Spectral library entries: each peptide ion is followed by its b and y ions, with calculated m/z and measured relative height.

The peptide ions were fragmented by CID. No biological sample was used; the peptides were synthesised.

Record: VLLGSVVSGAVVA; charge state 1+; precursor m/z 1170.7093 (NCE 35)
569.37	3	b6
602.35	7	y7
668.43	7	b7
755.47	6	b8
812.49	4	b9
845.47	3	y10
883.52	34	b10
958.56	5	y11
982.59	89	b11
1071.64	1	y12
1081.66	100	b12

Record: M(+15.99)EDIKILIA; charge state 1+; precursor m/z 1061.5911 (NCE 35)
392.11	9	b3
505.20	15	b4
557.40	4	y5
633.29	6	b5
670.49	6	y6
746.38	32	b6
785.51	1	y7
859.46	45	b7
972.54	100	b8

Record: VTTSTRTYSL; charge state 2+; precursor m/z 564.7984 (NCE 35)
201.12	8	b2
219.13	14	y2
370.70	3	y6++
374.20	2	b7++
382.20	4	y3
389.20	23	b4
414.22	2	y7++
455.74	35	b8++
464.74	22	y8++
483.24	7	y4
490.25	100	b5
499.25	20	b9++
515.26	11	y9++
639.35	6	y5
646.35	9	b6
740.39	9	y6
747.40	7	b7
827.43	11	y7
910.46	36	b8
928.47	41	y8
997.49	6	b9
1029.52	2	y9

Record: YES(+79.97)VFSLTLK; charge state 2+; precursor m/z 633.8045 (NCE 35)
260.20	5	y2
293.11	48	b2
354.72	2	y6++
361.24	20	y3
460.11	11	b3
474.33	13	y4
487.75	1	y8++
552.27	6	y9++
559.18	3	b4
561.36	44	y5
706.25	4	b5
708.43	100	y6
793.28	2	b6
807.50	22	y7
906.36	1	b7
974.50	56	y8
1103.54	4	y9

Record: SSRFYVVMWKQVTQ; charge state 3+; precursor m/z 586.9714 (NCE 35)
248.12	14	y2
347.19	1	y3
370.69	3	b6++
395.22	9	y6++
420.22	12	b7++
460.74	15	y7++
475.25	4	y4
485.74	21	b8++
510.27	8	y8++
559.80	62	y9++
578.78	20	b9++
603.35	15	y5
641.30	2	b5
642.83	3	b10++
706.86	7	b11++
714.87	2	y11++
740.37	12	b6
756.40	100	b12++
789.43	24	y6
806.92	96	b13++
839.44	17	b7
920.47	9	y7
970.48	7	b8
1019.53	1	y8
1156.56	3	b9

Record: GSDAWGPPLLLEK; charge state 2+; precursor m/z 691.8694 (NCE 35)
260.09	3	b3
276.16	4	y2
331.12	11	b4
389.24	7	y3
502.32	5	y4
517.20	40	b5
526.81	6	y9++
562.33	4	y10++
574.23	27	b6
619.84	2	y11++
671.28	3	b7
712.46	4	y6
768.33	1	b8
809.51	62	y7
866.53	100	y8
881.42	5	b9
994.50	5	b10
1052.61	31	y9
1107.58	7	b11
1123.65	2	y10
1236.63	5	b12
1238.68	1	y11

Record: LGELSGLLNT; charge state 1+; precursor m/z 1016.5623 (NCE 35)
300.16	3	b3
413.24	6	b4
460.28	1	y4
500.27	5	b5
517.30	4	y5
557.29	16	b6
604.33	12	y6
670.38	78	b7
717.41	10	y7
783.46	100	b8
846.46	4	y8
897.50	67	b9
903.48	2	y9

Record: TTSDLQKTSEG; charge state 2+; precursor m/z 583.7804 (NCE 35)
203.10	26	b2
205.08	10	y2
290.13	1	b3
292.11	12	y3
325.16	1	y6++
381.70	5	y7++
387.70	8	b7++
393.16	14	y4
405.16	16	b4
438.23	6	b8++
439.22	1	y8++
481.74	24	b9++
482.73	30	y9++
518.25	33	b5
521.26	89	y5
533.26	15	y10++
546.26	63	b10++
646.30	38	b6
649.32	67	y6
762.40	29	y7
774.40	26	b7
875.45	40	b8
877.43	17	y8
962.48	49	b9
964.46	100	y9
1065.51	1	y10

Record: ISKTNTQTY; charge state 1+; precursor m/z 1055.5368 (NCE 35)
329.22	2	b3
411.19	3	y3
430.27	7	b4
512.24	4	y4
544.31	16	b5
626.28	5	y5
645.36	33	b6
727.33	12	y6
773.42	76	b7
855.42	69	y7
874.46	100	b8
942.45	17	y8

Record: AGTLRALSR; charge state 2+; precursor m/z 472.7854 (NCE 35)
175.12	40	y1
230.11	12	b3
262.15	18	y2
301.69	4	y5++
342.21	4	b7++
343.20	4	b4
358.23	14	y6++
375.24	16	y3
385.73	4	b8++
408.76	11	y7++
437.27	11	y8++
446.27	100	y4
499.30	25	b5
570.34	7	b6
683.42	42	b7
770.45	58	b8

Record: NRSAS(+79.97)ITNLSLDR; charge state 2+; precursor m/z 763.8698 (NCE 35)
271.15	5	b2
290.15	3	y2
358.18	2	b3
359.20	1	y6++
403.23	3	y3
405.68	9	b7++
409.72	4	y7++
429.22	5	b4
490.26	14	y4
549.76	1	y9++
585.28	1	y10++
596.22	2	b5
603.35	7	y5
619.30	2	b11++
628.80	5	y11++
706.85	100	y12++
709.30	2	b6
717.39	17	y6
810.35	2	b7
818.44	20	y7
924.39	5	b8
931.52	23	y8
1037.48	8	b9
1098.52	4	y9
1169.56	3	y10
1237.59	2	b11
1256.59	8	y11
1352.62	10	b12

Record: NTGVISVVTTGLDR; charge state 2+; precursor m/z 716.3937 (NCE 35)
216.10	8	b2
273.12	12	b3
290.15	7	y2
372.19	35	b4
403.23	8	y3
460.25	45	y4
485.27	22	b5
561.30	32	y5
572.30	9	b6
608.85	2	y12++
659.37	2	y13++
662.35	60	y6
671.37	15	b7
761.42	100	y7
770.44	18	b8
860.48	30	y8
871.49	11	b9
947.52	87	y9
972.54	9	b10
1029.56	3	b11
1060.60	90	y10
1142.64	5	b12
1159.67	4	y11
1216.69	14	y12
1257.67	2	b13

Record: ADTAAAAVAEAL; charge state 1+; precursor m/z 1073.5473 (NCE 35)
501.23	2	b6
572.27	7	b7
573.32	1	y6
671.34	25	b8
742.37	20	b9
871.42	48	b10
942.45	100	b11